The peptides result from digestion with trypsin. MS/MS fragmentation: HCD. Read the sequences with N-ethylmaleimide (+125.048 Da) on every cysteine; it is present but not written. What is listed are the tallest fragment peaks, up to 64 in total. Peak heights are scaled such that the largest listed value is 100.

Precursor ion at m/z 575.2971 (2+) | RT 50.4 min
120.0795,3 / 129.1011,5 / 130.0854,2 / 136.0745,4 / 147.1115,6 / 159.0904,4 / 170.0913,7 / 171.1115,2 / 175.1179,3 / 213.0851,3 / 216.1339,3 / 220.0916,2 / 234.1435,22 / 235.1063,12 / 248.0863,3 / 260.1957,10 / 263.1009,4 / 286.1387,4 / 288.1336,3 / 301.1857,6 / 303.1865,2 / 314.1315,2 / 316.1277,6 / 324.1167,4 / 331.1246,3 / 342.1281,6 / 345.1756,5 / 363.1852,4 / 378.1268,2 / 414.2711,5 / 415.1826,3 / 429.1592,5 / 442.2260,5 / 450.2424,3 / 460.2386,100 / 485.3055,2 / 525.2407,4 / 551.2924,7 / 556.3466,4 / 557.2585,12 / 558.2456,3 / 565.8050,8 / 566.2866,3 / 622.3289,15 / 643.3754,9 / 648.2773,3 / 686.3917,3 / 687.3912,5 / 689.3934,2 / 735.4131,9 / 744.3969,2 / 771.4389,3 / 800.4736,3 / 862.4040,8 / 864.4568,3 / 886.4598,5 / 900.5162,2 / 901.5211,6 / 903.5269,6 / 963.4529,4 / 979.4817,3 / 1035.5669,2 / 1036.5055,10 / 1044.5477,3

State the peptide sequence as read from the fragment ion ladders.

The neutral mass of the precursor (m/z 575.2971, 2+) is 1148.580 Da.

Reading the y ions from the C-terminus, with water plus a proton (19.018) as the start:
y1 175.1179: +156.1001 = R
y3 450.2424: +275.1245 = a gap that fits F + Q, or K + M(+15.99) (order open)
y4 551.2924: +101.0500 = T
y5 622.3289: +71.0365 = A
y6 735.4131: +113.0842 = L/I
y7 864.4568: +129.0437 = E
y8 979.4817: +115.0249 = D
y9 1036.5055: +57.0238 = G
Subtract the last y ion from the whole peptide (MH+): 113.08 = L/I

From the N-terminus, the b series, with one proton (1.007) as its origin:
b2 171.1115: +170.1042 = a gap that fits A + V, or G + L/I (order open)
b3 286.1387: +115.0272 = D
b4 415.1826: +129.0439 = E

That gives LGDELAT(275.1245 Da)R; these steps do not settle the rest. Leu and Ile weigh the same, so both are written L.

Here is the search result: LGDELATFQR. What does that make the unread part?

- FQ: calculated 275.127, observed 275.1245
Its calculated mass is 1148.583 Da, and the precursor gives 1148.580.

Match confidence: 99%
What each peak is: 120.0795 imm(F), 171.1115 b2, 175.1179 y1, 286.1387 b3, 415.1826 b4, 450.2424 y3, 551.2924 y4, 566.2866 prec-18^2+, 622.3289 y5, 735.4131 y6, 864.4568 y7, 979.4817 y8, 1036.5055 y9